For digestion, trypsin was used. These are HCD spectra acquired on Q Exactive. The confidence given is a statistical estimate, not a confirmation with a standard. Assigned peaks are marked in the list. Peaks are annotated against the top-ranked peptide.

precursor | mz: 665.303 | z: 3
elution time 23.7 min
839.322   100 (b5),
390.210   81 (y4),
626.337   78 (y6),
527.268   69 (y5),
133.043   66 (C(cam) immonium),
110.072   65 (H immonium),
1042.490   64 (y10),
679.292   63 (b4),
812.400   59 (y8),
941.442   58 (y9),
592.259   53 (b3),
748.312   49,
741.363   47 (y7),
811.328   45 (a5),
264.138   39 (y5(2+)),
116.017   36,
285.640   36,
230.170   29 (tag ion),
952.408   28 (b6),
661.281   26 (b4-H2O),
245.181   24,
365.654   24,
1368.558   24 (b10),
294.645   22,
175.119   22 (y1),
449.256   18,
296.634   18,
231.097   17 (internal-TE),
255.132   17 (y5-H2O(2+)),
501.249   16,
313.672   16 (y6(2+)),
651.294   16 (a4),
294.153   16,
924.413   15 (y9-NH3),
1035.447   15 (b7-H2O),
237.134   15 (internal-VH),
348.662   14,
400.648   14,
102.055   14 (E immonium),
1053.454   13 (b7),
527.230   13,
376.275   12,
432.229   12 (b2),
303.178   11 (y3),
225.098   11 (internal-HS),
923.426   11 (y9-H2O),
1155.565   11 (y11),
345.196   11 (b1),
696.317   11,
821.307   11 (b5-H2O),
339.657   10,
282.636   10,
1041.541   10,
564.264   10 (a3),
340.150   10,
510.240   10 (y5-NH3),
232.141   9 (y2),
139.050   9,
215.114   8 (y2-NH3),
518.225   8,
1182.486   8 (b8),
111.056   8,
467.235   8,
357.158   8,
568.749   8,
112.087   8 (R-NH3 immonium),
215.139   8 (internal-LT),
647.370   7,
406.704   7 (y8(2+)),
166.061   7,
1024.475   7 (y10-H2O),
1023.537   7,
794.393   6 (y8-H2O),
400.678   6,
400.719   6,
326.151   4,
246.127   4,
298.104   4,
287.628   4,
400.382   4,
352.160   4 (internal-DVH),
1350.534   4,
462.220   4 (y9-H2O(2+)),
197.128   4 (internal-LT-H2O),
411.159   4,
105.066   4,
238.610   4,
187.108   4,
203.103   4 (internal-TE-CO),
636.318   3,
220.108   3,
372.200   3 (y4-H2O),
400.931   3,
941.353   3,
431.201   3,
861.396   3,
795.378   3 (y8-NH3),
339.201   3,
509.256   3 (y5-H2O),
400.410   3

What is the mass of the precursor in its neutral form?
It is 1992.887 Da, since (m/z − 1.00728) × 3 gives that value.

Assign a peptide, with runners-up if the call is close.
[+229.1629]-DSC[+57.0215]SC[+57.0215]LTEADVHSAGR (99%)

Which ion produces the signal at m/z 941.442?
mz=941.442; ion=y9; description=the last 9 residues (EADVHSAGR), charge 1+

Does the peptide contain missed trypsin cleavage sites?
There are none.